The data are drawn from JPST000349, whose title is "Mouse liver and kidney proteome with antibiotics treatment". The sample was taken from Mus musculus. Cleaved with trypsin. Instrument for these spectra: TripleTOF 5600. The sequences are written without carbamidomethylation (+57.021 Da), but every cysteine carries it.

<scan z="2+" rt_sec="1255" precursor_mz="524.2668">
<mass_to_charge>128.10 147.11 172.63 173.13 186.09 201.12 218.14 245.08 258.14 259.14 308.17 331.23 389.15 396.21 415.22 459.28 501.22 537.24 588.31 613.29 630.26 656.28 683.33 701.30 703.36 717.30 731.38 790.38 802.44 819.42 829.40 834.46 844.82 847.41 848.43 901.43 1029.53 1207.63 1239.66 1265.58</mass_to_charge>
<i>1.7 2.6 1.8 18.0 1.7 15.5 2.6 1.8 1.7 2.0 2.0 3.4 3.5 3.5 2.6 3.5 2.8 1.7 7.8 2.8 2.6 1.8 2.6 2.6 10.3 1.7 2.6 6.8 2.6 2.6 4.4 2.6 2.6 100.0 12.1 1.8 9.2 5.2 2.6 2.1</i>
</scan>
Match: SLGSDEQIAK (99%)
Calculated mass: 1046.5244 Da
Share of listed intensity explained: 65%
Backbone bonds with an ion: 6 of 9
Protein: Peroxisomal acyl-coenzyme A oxidase 2 (Acox2, Q9QXD1)
Residues: 128-137
Order not fixed by the main ion series: S1-L2, D5-E6, I8-A9
Matched peaks: y1 (147.11), a2 (173.13), b2 (201.12), b3 (258.14), y3 (331.23), y4 (459.28), y6 (703.36), b7 (717.30), y7 (790.38), y8-H2O (829.40), y8 (847.41), b9 (901.43)